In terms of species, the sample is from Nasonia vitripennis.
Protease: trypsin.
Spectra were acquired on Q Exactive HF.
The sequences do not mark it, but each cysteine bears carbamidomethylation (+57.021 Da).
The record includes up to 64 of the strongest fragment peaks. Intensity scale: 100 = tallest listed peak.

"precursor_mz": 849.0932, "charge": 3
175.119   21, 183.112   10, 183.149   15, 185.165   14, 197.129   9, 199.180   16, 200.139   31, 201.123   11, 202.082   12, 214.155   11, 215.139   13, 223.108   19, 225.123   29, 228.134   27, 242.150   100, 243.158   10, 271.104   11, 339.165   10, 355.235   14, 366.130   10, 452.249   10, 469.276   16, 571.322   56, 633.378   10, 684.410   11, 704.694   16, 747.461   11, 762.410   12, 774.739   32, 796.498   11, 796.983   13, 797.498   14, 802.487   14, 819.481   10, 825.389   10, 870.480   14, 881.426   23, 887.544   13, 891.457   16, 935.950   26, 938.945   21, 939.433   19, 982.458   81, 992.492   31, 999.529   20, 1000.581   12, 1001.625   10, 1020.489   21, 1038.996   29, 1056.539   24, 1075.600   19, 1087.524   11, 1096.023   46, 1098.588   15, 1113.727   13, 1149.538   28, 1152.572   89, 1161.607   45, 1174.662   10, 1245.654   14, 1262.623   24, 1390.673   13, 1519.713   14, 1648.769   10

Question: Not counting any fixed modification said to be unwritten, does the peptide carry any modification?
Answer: The answer is no.

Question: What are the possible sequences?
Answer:
1) LQLNISDLEEQLEEEETTRQK	almost certain

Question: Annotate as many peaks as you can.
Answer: int(IS-H2O) = 183.112; int(LN-CO) = 200.139; int(IS) = 201.123; a2 = 214.155; b2-NH3 = 225.123; int(LN) = 228.134; b2 = 242.150; b3 = 355.235; b4-NH3 = 452.249; b4 = 469.276; y5 = 633.378; y6 = 762.410; y14(2+) = 881.426; y7 = 891.457; y15(2+) = 938.945; y16(2+) = 982.458; y8 = 1020.489; y17(2+) = 1038.996; y18-NH3(2+) = 1087.524; y18(2+) = 1096.023; y9 = 1149.538; y19(2+) = 1152.572; y10 = 1262.623; y11 = 1390.673; y12 = 1519.713; y13 = 1648.769
Probably mixed in: NSSYFVEWIPNNVK (2+, m/z 848.92): b2 = 202.082; y5 = 571.322; y7 = 870.480; y8 = 999.529; y9 = 1098.588; y10 = 1245.654